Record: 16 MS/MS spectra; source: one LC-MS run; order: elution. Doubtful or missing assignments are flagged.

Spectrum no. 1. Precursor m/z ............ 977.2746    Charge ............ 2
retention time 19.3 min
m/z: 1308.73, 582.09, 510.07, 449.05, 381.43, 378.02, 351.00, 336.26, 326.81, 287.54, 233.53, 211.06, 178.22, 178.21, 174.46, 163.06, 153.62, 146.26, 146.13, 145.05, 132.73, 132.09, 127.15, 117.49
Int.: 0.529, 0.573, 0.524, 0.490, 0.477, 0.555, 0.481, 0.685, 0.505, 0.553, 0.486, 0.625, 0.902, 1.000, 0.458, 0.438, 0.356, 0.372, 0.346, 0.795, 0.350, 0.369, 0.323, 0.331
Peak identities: none
ID: unknown

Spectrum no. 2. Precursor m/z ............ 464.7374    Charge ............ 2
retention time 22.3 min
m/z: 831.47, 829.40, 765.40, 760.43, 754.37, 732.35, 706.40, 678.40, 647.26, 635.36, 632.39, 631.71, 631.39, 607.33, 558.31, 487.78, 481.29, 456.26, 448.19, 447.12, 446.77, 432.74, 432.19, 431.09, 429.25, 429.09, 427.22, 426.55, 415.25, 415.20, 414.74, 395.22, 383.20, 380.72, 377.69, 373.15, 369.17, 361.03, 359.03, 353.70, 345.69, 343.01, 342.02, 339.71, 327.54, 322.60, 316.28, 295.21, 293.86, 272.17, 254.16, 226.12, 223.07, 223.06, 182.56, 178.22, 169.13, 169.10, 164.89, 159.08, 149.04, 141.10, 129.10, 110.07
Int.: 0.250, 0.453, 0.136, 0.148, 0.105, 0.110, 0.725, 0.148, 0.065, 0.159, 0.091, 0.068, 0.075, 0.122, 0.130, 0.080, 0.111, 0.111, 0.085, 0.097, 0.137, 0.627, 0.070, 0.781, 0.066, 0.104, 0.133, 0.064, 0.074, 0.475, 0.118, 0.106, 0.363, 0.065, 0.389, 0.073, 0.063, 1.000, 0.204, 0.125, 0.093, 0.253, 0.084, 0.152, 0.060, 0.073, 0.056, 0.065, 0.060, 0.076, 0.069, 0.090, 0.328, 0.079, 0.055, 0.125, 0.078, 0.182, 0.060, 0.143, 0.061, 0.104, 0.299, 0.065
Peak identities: 223.07 is y2 | 448.19 is y5 | 732.35 is y7 | 829.40 is y8 | 415.20 is y8++ | 481.29 is b4 | 635.36 is b6 | 706.40 is b7 | 353.70 is b7++ | 427.22 is b8++ | 159.08 is y2-CH4SO | 765.40 is y8-CH4SO | 383.20 is y8-CH4SO++ | 169.13 is a2 | 678.40 is a7 | 432.74 is p-CH4SO++ | 226.12 is int. PGA | 373.15 is int. PGAM[Oxidation] | 607.33 is int. PRQPGA
ID: VPRQPGAM[Oxidation]G (probable)
PTMs: oxidation on M8
Precursor error: +0.7 ppm
Share of listed intensity explained: 41%

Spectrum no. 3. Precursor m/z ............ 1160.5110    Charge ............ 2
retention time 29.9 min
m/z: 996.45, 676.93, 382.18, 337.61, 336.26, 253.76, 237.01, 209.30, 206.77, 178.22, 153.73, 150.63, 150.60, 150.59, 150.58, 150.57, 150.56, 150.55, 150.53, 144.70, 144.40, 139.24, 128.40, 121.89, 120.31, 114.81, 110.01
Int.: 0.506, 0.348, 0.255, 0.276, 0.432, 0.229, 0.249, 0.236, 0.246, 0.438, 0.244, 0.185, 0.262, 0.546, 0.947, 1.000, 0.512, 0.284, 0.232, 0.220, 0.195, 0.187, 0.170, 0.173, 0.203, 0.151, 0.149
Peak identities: none
ID: none found

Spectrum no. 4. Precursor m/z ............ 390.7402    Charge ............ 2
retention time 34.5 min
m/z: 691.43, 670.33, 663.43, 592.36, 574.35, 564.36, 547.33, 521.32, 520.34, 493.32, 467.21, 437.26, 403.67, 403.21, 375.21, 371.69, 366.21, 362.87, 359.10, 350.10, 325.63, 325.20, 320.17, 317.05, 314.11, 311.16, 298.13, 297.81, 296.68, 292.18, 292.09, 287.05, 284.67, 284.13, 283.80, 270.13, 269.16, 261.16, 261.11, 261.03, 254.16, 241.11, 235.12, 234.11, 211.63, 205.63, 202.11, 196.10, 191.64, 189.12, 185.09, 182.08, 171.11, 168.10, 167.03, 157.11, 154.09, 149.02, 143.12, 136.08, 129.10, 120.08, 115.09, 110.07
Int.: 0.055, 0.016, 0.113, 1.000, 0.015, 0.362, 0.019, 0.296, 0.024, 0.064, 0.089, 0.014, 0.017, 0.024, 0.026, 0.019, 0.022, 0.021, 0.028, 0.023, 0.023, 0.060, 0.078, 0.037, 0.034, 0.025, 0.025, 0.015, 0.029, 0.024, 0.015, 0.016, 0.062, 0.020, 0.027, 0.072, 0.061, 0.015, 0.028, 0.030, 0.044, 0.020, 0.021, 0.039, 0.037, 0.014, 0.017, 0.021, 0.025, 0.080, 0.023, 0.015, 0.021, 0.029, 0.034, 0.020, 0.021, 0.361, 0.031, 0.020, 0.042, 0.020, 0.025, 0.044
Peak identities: 189.12 is y2 | 254.16 is b2 | 325.20 is b3 | 211.63 is b4++ | 521.32 is b5 | 261.16 is b5++ | 592.36 is b6 | 296.68 is b6++ | 691.43 is b7 | 171.11 is y2-H2O | 574.35 is b6-H2O | 493.32 is a5 | 564.36 is a6 | 663.43 is a7
ID: RPAPVAVA (probable)
PTMs: none
Precursor error: +0.6 ppm
Share of listed intensity explained: 55%

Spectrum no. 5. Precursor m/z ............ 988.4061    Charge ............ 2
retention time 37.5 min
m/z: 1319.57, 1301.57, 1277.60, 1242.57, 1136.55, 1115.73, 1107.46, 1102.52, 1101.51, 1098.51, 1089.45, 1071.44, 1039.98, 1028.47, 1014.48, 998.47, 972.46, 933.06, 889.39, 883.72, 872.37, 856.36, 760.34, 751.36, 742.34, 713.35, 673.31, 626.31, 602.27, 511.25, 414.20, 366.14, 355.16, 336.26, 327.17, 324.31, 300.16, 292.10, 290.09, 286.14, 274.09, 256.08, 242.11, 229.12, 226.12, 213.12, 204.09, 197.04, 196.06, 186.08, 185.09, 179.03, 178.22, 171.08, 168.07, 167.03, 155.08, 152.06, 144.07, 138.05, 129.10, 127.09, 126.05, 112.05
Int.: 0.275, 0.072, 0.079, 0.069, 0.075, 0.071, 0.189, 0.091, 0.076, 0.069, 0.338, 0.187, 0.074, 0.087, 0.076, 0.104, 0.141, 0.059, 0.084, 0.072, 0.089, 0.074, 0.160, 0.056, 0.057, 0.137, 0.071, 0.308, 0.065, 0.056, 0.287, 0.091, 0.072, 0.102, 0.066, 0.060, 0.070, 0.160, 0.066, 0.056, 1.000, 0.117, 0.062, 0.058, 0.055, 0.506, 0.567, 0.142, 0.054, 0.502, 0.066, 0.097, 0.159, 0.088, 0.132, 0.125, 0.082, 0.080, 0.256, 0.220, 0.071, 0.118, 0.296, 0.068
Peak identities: none
ID: unidentified

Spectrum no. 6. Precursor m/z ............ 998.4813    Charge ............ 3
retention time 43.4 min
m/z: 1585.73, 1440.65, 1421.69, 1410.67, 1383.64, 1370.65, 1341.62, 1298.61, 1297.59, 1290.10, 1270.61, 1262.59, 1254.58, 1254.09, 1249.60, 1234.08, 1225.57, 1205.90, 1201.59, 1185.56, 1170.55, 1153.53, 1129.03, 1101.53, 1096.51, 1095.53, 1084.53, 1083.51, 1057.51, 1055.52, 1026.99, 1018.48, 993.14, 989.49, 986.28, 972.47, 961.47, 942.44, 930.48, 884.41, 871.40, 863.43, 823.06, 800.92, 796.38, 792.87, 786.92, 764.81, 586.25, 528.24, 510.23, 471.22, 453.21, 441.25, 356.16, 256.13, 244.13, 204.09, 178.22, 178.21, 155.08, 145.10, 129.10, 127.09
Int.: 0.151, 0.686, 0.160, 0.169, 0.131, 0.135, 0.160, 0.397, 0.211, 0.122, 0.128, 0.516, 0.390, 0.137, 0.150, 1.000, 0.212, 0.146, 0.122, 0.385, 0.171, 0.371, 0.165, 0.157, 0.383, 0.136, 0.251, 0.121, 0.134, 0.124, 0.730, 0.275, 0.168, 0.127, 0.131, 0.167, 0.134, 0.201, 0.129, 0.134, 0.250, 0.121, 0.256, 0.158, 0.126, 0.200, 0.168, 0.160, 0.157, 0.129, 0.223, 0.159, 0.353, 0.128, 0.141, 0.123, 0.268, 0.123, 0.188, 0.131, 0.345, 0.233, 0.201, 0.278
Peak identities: none
ID: unassigned

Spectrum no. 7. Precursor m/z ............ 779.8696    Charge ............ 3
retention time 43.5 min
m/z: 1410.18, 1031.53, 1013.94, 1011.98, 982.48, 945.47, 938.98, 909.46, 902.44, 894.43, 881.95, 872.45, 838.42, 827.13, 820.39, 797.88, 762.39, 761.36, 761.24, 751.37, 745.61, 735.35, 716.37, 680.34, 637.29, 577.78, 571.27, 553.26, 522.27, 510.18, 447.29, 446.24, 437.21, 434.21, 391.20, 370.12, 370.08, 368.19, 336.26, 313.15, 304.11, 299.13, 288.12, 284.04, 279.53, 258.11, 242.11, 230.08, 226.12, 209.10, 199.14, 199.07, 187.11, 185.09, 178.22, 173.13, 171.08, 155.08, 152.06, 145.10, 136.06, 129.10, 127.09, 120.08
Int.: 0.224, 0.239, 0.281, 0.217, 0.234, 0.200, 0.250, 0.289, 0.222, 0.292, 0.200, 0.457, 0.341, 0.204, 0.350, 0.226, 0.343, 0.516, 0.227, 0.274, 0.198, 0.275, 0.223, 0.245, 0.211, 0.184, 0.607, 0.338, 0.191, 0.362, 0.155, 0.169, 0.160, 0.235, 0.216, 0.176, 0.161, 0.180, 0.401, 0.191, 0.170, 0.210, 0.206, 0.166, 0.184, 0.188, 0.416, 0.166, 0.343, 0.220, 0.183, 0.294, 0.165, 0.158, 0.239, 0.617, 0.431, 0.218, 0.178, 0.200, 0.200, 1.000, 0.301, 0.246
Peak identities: none
ID: unassigned

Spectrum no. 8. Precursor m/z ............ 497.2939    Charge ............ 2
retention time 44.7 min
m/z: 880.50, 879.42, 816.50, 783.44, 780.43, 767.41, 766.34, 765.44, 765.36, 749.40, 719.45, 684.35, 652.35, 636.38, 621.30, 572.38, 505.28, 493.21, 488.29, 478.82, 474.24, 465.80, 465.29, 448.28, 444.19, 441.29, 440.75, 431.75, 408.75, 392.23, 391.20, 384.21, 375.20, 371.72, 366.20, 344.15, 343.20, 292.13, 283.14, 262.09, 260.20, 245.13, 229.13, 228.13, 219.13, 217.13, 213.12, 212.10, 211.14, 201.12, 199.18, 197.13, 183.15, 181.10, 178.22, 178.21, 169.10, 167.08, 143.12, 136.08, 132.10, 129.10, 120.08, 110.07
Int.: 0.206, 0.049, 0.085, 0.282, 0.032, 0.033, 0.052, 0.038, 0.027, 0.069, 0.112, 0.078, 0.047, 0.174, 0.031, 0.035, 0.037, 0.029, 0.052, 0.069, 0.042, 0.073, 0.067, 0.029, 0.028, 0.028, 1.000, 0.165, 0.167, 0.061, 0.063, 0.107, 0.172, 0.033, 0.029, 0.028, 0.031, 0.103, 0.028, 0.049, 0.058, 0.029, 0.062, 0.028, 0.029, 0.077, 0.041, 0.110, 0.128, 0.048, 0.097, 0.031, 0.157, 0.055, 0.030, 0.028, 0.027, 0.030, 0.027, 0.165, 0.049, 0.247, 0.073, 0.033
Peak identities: 132.10 is y1 | 260.20 is y2 | 636.38 is y5 | 783.44 is y6 | 392.23 is y6++ | 880.50 is y7 | 440.75 is y7++ | 211.14 is b2 | 431.75 is b7++ | 572.38 is y5-CH4SO | 719.45 is y6-CH4SO | 765.44 is y6-H2O | 816.50 is y7-CH4SO | 408.75 is y7-CH4SO++ | 183.15 is a2 | 465.29 is p-CH4SO++ | 488.29 is p-H2O++ | 217.13 is int. PF-CO | 245.13 is int. PF | 493.21 is int. PFTM[Oxidation] | 505.28 is int. TM[Oxidation]KK | 621.30 is int. PFTM[Oxidation]K | 749.40 is int. PFTM[Oxidation]KK | 120.08 is imm(F) | 465.80 is p-CH4SO++ isotope
ID: LPFTM[Oxidation]KKI (probable)
PTMs: oxidation on M5
Precursor error: +0.4 ppm
Share of listed intensity explained: 59%

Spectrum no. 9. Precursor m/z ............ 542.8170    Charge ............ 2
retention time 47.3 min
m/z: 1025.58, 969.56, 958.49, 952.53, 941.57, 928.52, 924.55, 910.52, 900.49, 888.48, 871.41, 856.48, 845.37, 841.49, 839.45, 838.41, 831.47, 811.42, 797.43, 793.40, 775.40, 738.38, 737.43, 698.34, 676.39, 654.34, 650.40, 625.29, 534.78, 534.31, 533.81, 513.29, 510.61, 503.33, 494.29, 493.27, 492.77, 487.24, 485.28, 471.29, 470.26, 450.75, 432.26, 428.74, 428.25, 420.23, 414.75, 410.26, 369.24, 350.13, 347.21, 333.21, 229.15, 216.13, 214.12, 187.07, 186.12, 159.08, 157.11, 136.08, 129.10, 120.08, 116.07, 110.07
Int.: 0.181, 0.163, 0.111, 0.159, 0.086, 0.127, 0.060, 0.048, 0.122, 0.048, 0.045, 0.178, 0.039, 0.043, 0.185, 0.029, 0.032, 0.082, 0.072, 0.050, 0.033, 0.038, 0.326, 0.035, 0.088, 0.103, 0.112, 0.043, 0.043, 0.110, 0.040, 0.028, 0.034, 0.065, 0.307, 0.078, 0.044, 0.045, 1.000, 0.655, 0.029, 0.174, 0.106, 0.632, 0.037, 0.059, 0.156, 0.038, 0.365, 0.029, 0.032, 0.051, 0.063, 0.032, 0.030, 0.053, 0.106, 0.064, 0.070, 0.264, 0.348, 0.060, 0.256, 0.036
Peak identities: 116.07 is y1 | 229.15 is y2 | 831.47 is y7 | 928.52 is y8 | 410.26 is b3 | 347.21 is b6++ | 856.48 is b7 | 428.74 is b7++ | 969.56 is b8 | 485.28 is b8++ | 910.52 is y8-H2O | 676.39 is b6-NH3 | 839.45 is b7-NH3 | 420.23 is b7-NH3++ | 952.53 is b8-NH3 | 941.57 is a8 | 533.81 is p-H2O++ | 534.31 is p-NH3++ | 136.08 is imm(Y)
ID: RPRPSVYIP (probable)
PTMs: none
Precursor error: +0.5 ppm
Share of listed intensity explained: 44%
Apparently also in the isolation window: DAYSFSRKI/2 at m/z 543.78, with 187.07 is b2 | 350.13 is b3 | 503.33 is y4 | 650.40 is y5 | 737.43 is y6 | 900.49 is y7

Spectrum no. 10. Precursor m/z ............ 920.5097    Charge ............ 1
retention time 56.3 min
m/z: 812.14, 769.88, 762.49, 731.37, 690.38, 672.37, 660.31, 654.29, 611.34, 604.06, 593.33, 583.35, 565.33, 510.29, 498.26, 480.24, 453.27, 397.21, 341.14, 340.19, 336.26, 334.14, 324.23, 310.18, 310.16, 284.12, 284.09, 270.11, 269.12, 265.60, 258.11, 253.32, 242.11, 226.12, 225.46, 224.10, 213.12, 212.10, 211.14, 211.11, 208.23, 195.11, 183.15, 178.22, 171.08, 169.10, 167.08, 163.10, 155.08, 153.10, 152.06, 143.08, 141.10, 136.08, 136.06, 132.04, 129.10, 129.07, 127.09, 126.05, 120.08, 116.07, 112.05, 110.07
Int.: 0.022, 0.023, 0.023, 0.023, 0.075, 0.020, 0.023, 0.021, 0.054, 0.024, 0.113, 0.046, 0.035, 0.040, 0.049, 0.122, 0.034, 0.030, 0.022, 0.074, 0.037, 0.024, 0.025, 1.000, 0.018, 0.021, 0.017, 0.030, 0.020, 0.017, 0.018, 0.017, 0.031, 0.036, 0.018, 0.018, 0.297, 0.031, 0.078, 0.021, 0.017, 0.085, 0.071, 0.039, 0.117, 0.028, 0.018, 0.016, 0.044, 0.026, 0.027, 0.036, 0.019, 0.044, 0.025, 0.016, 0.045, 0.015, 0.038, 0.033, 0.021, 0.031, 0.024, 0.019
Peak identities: 116.07 is y1 | 213.12 is y2 | 310.18 is y3 | 211.14 is b2 | 324.23 is b3 | 453.27 is b4 | 510.29 is b5 | 611.34 is b6 | 195.11 is y2-H2O | 593.33 is b6-H2O | 690.38 is b7-H2O | 183.15 is a2 | 583.35 is a6 | 340.19 is int. PIE | 397.21 is int. PIEG | 498.26 is int. PIEGT
ID: LPIEGTPPP (probable)
PTMs: none
Precursor error: +1.0 ppm
Share of listed intensity explained: 60%

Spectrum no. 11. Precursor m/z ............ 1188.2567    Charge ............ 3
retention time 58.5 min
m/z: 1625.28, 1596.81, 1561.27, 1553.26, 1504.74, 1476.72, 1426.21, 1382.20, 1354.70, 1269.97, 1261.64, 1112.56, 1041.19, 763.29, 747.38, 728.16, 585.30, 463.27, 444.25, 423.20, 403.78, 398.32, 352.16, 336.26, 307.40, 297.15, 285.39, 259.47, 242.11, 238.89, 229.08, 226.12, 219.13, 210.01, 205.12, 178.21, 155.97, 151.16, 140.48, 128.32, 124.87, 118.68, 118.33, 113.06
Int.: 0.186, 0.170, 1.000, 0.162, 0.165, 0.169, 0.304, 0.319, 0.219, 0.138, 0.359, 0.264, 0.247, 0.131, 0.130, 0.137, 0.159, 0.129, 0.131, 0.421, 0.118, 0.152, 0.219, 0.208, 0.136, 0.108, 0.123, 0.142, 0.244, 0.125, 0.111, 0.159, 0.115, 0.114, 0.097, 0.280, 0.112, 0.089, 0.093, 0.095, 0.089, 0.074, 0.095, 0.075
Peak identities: none
ID: unassigned

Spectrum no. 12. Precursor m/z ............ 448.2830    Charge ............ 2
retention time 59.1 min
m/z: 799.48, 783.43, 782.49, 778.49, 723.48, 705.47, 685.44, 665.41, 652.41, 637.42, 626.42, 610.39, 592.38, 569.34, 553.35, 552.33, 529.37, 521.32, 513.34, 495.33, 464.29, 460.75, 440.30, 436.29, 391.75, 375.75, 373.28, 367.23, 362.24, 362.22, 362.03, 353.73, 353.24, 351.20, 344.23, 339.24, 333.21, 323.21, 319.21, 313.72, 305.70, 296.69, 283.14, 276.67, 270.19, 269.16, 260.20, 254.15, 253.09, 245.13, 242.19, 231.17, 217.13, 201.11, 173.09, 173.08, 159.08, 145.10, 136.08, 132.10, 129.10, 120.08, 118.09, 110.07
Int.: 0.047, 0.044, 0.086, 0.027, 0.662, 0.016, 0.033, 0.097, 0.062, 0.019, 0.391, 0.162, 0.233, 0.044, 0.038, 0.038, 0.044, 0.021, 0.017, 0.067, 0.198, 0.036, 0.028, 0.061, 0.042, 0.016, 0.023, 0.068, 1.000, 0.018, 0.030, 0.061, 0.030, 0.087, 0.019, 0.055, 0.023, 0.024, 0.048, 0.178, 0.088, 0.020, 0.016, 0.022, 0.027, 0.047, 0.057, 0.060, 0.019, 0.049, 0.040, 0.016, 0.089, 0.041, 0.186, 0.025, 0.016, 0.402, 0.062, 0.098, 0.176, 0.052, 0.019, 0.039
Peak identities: 132.10 is y1 | 260.20 is y2 | 373.28 is y3 | 529.37 is y5 | 626.42 is y6 | 313.72 is y6++ | 723.48 is y7 | 362.24 is y7++ | 173.09 is b2 | 242.19 is y2-H2O | 353.73 is y7-NH3++ | 145.10 is a2 | 254.15 is int. PGV | 351.20 is int. PPGV | 367.23 is int. PGVL | 464.29 is int. PPGVL | 495.33 is int. PGVLK | 592.38 is int. PPGVLK
ID: TAPPGVLKI (probable)
PTMs: none
Precursor error: -2.7 ppm
Share of listed intensity explained: 66%

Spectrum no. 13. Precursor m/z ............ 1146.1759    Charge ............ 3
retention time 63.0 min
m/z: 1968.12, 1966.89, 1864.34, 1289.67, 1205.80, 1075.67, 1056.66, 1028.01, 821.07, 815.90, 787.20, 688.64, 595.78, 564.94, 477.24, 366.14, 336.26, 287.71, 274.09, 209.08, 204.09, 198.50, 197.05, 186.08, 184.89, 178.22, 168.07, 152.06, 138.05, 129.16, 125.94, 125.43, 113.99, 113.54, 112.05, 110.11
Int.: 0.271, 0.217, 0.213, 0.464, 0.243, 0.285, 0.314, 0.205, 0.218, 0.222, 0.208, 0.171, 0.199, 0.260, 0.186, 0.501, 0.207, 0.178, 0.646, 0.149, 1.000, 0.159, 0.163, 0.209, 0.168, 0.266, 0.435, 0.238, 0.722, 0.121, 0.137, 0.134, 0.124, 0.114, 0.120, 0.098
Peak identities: none
ID: unidentified

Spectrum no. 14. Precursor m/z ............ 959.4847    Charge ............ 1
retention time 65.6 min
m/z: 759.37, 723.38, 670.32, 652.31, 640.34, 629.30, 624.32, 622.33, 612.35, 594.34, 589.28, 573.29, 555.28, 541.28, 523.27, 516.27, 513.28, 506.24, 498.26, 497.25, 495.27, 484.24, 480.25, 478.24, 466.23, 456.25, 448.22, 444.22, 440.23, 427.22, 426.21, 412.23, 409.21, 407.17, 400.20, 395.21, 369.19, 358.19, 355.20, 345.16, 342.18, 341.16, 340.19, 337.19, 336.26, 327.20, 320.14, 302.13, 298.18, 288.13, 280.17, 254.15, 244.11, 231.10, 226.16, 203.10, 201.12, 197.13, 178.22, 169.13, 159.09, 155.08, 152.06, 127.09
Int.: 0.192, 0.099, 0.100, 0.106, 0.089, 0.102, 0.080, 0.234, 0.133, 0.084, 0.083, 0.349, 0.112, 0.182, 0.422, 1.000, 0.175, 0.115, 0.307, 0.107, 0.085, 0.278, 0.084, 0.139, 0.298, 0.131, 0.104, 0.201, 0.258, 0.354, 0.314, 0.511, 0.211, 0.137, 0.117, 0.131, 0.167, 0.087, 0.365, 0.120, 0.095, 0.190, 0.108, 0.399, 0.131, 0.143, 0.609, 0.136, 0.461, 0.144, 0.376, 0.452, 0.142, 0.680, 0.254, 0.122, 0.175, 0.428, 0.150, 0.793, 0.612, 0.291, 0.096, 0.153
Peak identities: 320.14 is y3 | 516.27 is y5 | 573.29 is y6 | 759.37 is y7 | 201.12 is b2 | 444.22 is b4 | 541.28 is b5 | 640.34 is b6 | 302.13 is y3-H2O | 498.26 is y5-H2O | 555.28 is y6-H2O | 426.21 is b4-H2O | 523.27 is b5-H2O | 622.33 is b6-H2O | 723.38 is b7-H2O | 513.28 is a5 | 612.35 is a6 | 254.15 is int. GPV | 280.17 is int. PVT-H2O | 298.18 is int. PVT | 341.16 is int. WGP | 345.16 is int. TWG | 355.20 is int. GPVT | 427.22 is int. PVTE | 440.23 is int. WGPV | 159.09 is imm(W)
ID: VTWGPVTEA (probable)
PTMs: none
Precursor error: +1.5 ppm
Share of listed intensity explained: 52%

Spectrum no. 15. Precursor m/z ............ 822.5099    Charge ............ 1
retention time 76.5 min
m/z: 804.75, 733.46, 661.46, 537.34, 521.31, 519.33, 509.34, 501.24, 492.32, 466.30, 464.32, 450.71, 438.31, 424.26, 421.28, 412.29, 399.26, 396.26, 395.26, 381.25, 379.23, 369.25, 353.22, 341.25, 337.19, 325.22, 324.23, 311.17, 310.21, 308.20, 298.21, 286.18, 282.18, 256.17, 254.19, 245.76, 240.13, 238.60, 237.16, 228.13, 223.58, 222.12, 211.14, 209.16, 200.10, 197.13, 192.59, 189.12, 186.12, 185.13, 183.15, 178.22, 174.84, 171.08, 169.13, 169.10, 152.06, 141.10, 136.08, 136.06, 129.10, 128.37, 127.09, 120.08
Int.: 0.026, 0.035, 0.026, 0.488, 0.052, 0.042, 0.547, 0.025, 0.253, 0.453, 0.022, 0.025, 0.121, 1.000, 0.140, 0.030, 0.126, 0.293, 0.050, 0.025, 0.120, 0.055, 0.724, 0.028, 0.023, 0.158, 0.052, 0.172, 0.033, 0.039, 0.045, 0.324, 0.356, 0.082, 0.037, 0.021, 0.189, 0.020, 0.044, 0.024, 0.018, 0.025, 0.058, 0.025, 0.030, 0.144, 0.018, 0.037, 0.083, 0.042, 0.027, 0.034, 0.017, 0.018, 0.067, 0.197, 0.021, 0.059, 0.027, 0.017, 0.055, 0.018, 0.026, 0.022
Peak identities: 189.12 is y2 | 286.18 is y3 | 399.26 is y4 | 169.10 is b2 | 240.13 is b3 | 353.22 is b4 | 424.26 is b5 | 537.34 is b6 | 733.46 is b8 | 381.25 is y4-H2O | 519.33 is b6-H2O | 141.10 is a2 | 325.22 is a4 | 396.26 is a5 | 509.34 is a6 | 169.13 is int. PV-CO | 183.15 is int. LP-CO | 185.13 is int. AL | 197.13 is int. PV | 211.14 is int. LP | 256.17 is int. ALA | 282.18 is int. PAL | 298.21 is int. LAL | 310.21 is int. LPV | 369.25 is int. ALAL | 395.26 is int. LALP | 466.30 is int. PALAL
ID: APALALPVA (probable)
PTMs: none
Precursor error: +1.9 ppm
Share of listed intensity explained: 76%

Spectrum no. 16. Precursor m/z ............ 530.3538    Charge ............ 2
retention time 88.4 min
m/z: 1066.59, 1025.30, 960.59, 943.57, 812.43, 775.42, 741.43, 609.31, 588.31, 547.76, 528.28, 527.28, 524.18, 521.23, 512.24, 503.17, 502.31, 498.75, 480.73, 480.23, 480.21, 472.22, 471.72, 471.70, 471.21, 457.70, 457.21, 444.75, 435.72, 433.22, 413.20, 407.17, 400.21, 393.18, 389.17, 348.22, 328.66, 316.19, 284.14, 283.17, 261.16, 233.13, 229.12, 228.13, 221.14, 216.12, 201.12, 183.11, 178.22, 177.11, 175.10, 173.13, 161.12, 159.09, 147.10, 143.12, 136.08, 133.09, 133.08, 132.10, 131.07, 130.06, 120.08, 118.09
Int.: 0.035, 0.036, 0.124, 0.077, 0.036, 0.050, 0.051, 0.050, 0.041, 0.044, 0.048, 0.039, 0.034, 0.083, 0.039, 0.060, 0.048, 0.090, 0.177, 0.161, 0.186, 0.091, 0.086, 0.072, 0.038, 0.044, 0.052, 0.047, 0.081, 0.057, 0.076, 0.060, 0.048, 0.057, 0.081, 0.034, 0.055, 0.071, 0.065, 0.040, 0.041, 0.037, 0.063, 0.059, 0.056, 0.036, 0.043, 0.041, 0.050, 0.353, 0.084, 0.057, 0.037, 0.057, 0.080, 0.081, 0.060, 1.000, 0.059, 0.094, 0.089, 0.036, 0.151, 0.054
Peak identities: none
ID: no confident match

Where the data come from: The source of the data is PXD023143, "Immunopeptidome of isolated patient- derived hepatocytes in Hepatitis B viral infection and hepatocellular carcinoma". Source organism: Homo sapiens. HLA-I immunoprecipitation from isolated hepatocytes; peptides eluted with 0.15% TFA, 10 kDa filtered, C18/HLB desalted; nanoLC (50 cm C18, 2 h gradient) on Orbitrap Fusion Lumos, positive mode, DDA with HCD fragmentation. Recorded for this sample: extract: HLA-I bound peptides (immunoprecipitation). The analysis was done without digesting the sample with a protease. Acquired on Orbitrap Fusion Lumos with HCD.